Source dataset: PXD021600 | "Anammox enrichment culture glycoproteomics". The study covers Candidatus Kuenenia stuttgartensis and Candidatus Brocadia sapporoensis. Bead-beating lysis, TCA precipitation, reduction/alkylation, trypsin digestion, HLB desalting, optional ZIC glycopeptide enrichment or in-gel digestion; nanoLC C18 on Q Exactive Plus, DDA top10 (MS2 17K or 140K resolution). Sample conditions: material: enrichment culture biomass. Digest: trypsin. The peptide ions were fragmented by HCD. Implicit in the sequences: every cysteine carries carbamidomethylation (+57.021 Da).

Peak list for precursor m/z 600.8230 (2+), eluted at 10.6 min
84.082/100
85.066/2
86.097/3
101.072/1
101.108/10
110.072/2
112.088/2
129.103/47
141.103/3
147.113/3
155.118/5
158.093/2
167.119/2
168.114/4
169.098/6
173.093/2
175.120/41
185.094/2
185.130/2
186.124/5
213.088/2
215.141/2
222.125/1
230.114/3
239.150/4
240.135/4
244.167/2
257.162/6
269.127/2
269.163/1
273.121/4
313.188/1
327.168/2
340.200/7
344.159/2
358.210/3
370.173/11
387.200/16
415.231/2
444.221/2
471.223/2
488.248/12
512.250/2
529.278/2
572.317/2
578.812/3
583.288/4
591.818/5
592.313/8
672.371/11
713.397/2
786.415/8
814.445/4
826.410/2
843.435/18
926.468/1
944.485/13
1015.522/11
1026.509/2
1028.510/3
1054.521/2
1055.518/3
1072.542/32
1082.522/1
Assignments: 84.082 [Imm-K-NH3] | 86.097 [Imm-L/I] | 101.108 [a1] | 112.088 [Imm-R-NH3] | 158.093 [y1-NH3] | 168.114 [b2-H2O] | 169.098 [b2-NH3] | 173.093 [int(AT)] | 175.120 [y1] | 185.094 [int(PD-CO)] | 185.130 [int(AL)] | 186.124 [b2] | 213.088 [int(PD)] | 215.141 [int(LT)] | 230.114 [int(GAT)] | 239.150 [b3-H2O] | 240.135 [b3-NH3] | 257.162 [b3] | 273.121 [y2-NH3] | 340.200 [b4-H2O] | 344.159 [int(ATGN)] | 358.210 [b4] | 370.173 [y3-NH3] | 387.200 [y3] | 415.231 [b5] | 471.223 [y4-NH3] | 488.248 [y4] | 512.250 [b6-NH3] | 529.278 [b6] | 583.288 [b7-NH3] | 591.818 [p-H2O++] | 592.313 [p-NH3++] | 672.371 [y6] | 713.397 [b8] | 786.415 [y7] | 814.445 [b9] | 826.410 [y8-NH3] | 843.435 [y8] | 926.468 [y9-H2O] | 944.485 [y9] | 1015.522 [y10] | 1055.518 [y11-NH3] | 1072.542 [y11]
Matches:
  KGATGNALTPDR (99%)
Calculated mass: 1199.6258 Da; Precursor mass error: +4.7 ppm; Backbone bonds with an ion: 9 of 11; Protein: Strongly similar to cd1 nitrite reductase NirS (nirS, Q1Q4F5); Taxon: Kuenenia stuttgartiensis; Measured neutral mass: 1199.631 Da